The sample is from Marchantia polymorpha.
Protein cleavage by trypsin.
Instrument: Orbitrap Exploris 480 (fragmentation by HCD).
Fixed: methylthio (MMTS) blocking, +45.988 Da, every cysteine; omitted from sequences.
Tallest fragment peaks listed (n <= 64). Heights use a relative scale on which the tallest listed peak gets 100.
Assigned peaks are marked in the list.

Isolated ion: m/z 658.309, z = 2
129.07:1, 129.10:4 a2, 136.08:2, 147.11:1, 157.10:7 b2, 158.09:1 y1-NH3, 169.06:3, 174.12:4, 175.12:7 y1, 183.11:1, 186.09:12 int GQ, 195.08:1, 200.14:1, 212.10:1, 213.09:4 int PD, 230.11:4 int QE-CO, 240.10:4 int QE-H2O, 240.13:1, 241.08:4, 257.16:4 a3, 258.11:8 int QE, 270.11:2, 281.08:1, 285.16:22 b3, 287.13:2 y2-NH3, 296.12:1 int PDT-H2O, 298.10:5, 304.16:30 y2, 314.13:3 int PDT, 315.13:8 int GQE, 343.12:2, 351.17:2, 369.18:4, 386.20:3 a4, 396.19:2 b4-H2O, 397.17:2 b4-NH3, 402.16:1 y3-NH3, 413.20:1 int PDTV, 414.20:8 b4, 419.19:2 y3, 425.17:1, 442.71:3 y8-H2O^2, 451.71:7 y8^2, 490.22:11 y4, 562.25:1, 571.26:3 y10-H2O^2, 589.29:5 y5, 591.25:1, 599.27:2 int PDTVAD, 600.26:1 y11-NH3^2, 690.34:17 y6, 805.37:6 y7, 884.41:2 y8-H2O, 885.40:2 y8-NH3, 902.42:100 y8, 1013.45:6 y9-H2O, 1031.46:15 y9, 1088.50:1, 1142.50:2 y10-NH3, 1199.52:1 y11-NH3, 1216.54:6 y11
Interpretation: VGQEPDTVADER, firm
Mods: none
Formula: C53H86N16O23
Theoretical neutral mass: 1314.6052 Da
Matched intensity: 89%
Backbone bonds with an ion: 11 of 11
Stretches of unproven order: none